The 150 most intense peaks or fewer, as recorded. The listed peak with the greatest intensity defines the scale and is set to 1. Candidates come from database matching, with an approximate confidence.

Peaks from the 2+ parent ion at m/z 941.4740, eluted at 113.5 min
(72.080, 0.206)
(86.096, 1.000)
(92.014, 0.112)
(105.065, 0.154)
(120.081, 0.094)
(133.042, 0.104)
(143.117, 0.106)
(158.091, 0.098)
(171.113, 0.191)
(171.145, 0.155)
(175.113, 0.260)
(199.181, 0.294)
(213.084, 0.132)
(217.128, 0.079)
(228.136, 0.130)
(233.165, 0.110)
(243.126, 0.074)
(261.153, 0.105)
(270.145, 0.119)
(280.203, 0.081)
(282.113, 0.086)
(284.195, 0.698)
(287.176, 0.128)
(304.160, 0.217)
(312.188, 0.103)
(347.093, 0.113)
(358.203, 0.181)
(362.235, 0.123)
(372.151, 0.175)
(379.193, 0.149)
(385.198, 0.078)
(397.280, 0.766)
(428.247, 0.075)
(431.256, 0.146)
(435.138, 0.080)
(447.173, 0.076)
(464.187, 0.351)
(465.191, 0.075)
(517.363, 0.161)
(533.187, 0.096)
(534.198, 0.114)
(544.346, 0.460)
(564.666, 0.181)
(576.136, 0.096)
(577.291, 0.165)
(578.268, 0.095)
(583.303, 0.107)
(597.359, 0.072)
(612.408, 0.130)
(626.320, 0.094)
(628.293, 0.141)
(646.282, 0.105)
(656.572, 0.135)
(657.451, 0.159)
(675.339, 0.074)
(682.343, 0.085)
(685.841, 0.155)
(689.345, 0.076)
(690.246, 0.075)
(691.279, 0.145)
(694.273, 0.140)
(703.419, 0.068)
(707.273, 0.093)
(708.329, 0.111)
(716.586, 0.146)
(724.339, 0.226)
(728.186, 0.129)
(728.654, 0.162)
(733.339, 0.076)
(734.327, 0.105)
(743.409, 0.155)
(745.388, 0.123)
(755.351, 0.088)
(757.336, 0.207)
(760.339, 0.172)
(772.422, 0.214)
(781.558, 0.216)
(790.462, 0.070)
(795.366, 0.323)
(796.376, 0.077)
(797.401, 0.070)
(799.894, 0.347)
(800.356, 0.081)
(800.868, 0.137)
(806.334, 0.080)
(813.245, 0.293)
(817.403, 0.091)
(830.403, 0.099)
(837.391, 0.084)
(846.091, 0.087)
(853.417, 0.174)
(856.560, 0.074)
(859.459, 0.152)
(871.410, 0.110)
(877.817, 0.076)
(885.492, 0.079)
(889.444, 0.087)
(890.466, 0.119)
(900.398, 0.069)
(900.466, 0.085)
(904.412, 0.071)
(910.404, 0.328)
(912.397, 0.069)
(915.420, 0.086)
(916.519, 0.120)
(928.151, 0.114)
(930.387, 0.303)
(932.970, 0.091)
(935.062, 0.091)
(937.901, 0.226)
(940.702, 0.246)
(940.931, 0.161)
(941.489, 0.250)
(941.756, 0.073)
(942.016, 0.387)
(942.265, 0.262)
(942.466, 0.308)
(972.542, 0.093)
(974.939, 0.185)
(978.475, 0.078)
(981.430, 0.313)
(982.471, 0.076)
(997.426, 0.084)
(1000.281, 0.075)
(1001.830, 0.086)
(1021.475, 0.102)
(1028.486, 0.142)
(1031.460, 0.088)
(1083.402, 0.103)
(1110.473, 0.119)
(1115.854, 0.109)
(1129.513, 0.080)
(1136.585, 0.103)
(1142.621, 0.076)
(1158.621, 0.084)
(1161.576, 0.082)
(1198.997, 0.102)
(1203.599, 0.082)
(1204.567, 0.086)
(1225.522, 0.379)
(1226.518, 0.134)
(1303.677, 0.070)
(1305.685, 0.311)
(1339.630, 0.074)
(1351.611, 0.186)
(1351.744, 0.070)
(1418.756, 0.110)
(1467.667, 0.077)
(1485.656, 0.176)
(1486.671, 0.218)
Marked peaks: {"86.096": "L/I immonium", "120.081": "F immonium", "133.042": "C(cam) immonium", "143.117": "a2+", "158.091": "y1-NH3+", "171.113": "b2+", "284.195": "b3+", "304.160": "y2+", "397.280": "b4+", "464.187": "y3+", "465.191": "y3+ 13C", "544.346": "b5+", "724.339": "y5+", "734.327": "y12-H2O++", "795.366": "y6+", "796.376": "y6+ 13C", "799.894": "y13++", "910.404": "y7+", "932.970": "parent-NH3++", "972.542": "b9+", "981.430": "y8+", "1110.473": "y9+", "1158.621": "b11+", "1225.522": "y10+", "1226.518": "y10+ 13C", "1305.685": "b12+", "1418.756": "b13+", "1467.667": "y12-H2O+", "1485.656": "y12+", "1486.671": "y12+ 13C"}
Top hit: GLLLFIDEADAFLC(+57.02)ER
Posterior probability: 99%
Error: -0.4 ppm
Intensity explained: 34%
Bond coverage: 13 of 15
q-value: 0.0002
Residues whose order the peaks leave open: G1-L2, E15-R16

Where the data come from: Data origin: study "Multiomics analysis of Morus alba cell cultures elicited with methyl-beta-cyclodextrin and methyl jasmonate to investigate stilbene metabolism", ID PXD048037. Biological source: Morus alba. Experimental condition: material: suspension culture cells; extract: total protein, phenol extraction, tryptic digest; time: 72 h. The peptides come from proteins digested with trypsin. The measurements used 6550 iFunnel Q-TOF LC/MS as the mass spectrometer and CID for fragmentation.